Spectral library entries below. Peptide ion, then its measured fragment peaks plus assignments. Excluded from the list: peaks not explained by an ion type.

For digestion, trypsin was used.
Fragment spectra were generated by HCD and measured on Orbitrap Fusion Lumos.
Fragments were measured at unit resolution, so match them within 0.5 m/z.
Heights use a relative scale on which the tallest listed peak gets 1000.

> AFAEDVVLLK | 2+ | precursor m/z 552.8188
    (886.6 1000) (y8)
    (191.1 889) (a2)
    (887.5 540) (y8 iso1)
    (543.5 432) (p-H2O++)
    (815.6 415) (y7)
    (219.2 406) (b2)
    (686.4 323) (y6)
    (534.4 315) (b5)
    (201.1 225) (b2-H2O)
    (373.3 189) (y3)
    (816.6 167) (y7 iso1)
    (260.2 161) (y2)
    (472.3 157) (y4)
    (290.2 143) (b3)
    (571.4 129) (y5)
    (272.2 110) (b3-H2O)
    (940.6 102) (b9-H2O)
P(correct): 0.99

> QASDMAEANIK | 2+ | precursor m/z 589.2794
    (580.3 1000) (p-H2O++)
    (645.4 929) (y6)
    (978.5 684) (y9)
    (776.4 507) (y7)
    (385.1 490) (b4-NH3)
    (574.3 486) (y5)
    (646.4 409) (y6 iso1)
    (900.4 308) (b9-H2O)
    (445.3 302) (y4)
    (979.5 275) (y9 iso1)
    (260.3 256) (y2)
    (172.1 224) (a2)
    (182.0 197) (b2-H2O)
    (891.5 186) (y8)
    (1049.5 162) (y10)
    (384.2 160) (b4-H2O)
    (200.2 157) (b2)
    (374.3 156) (y3)
    (777.5 154) (y7 iso1)
    (715.3 144) (b7-H2O)
    (516.2 127) (b5-NH3)
    (786.4 116) (b8-H2O)
    (892.4 113) (y8 iso1)
    (587.3 109) (b6-NH3)
    (575.4 93) (y5 iso1)
    (270.2 91) (b3-NH3)
    (428.4 86) (y4-NH3)
    (1050.5 78) (y10 iso1)
    (1013.5 75) (b10-H2O)
    (515.2 68) (b5-H2O)
    (627.3 55) (y6-H2O)
    (375.2 48) (y3 iso1)
    (874.5 45) (y8-NH3)
    (525.3 41) (y10++)
    (269.2 39) (b3-H2O)
    (873.4 39) (y8-H2O)
P(correct): 0.99

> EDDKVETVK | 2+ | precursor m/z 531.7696
    (523.1 1000) (p-H2O++)
    (410.0 192) (y7++)
    (575.4 141) (y5)
    (467.5 101) (y8++)
    (818.5 94) (y7)
    (476.3 82) (y4)
    (569.3 72) (b5-H2O)
    (352.4 64) (y6++)
    (799.4 61) (b7-H2O)
    (347.3 52) (y3)
    (576.4 49) (y5 iso1)
    (246.2 48) (y2)
    (703.5 48) (y6)
    (698.3 46) (b6-H2O)
    (819.5 40) (y7 iso1)
    (817.4 40) (b7)
    (898.5 38) (b8-H2O)
    (587.3 32) (b5)
    (227.1 30) (b2-H2O)
    (716.4 29) (b6)
    (470.3 24) (b4-H2O)
    (933.5 23) (y8)
    (704.4 21) (y6 iso1)
    (477.3 19) (y4 iso1)
    (717.4 11) (b6 iso1)
P(correct): 0.99